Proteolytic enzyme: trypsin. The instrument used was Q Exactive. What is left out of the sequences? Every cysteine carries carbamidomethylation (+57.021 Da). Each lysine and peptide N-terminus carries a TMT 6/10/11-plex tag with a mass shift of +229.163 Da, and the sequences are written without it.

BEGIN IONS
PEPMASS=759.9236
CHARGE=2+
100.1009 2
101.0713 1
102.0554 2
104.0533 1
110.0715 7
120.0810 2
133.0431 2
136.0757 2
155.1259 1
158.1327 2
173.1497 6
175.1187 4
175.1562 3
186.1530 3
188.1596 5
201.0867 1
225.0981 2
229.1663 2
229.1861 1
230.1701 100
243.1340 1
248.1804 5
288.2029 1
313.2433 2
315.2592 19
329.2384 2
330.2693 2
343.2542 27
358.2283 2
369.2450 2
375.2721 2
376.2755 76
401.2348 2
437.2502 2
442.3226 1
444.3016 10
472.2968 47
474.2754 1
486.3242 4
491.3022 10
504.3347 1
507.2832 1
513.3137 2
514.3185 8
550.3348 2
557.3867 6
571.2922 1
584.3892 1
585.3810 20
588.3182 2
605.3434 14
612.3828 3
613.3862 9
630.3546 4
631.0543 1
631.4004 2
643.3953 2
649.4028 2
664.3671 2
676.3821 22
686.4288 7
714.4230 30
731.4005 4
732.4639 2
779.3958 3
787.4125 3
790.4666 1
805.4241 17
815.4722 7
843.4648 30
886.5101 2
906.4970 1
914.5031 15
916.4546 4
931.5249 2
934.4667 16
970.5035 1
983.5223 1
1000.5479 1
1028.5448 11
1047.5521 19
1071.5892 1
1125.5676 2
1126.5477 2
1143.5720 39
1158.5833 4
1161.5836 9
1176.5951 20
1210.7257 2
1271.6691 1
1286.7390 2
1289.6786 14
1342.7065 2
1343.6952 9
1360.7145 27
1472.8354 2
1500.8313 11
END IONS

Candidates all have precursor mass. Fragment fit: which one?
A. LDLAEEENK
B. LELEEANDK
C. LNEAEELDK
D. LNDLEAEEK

B, sequence LELEEANDK. Tally of matched b and y ions: 4 for A, 16 for B, 6 for C and 5 for D.

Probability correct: 99%
Fragment matches: 376.2755 is y1, 491.3022 is y2, 605.3434 is y3, 676.3821 is y4, 805.4241 is y5, 934.4667 is y6, 1047.5521 is y7, 1176.5951 is y8, 343.2542 is b1, 472.2968 is b2, 585.3810 is b3, 714.4230 is b4, 843.4648 is b5, 914.5031 is b6, 1028.5448 is b7, 1143.5720 is b8, 474.2754 is y2-NH3, 588.3182 is y3-NH3, 787.4125 is y5-H2O, 916.4546 is y6-H2O, 1158.5833 is y8-H2O, 1125.5676 is b8-H2O, 1126.5477 is b8-NH3, 315.2592 is a1, 444.3016 is a2, 557.3867 is a3, 686.4288 is a4, 815.4722 is a5, 886.5101 is a6, 1000.5479 is a7, 201.0867 is int(EA), 243.1340 is int(EL), 102.0554 is imm(E), 230.1701 is intact tag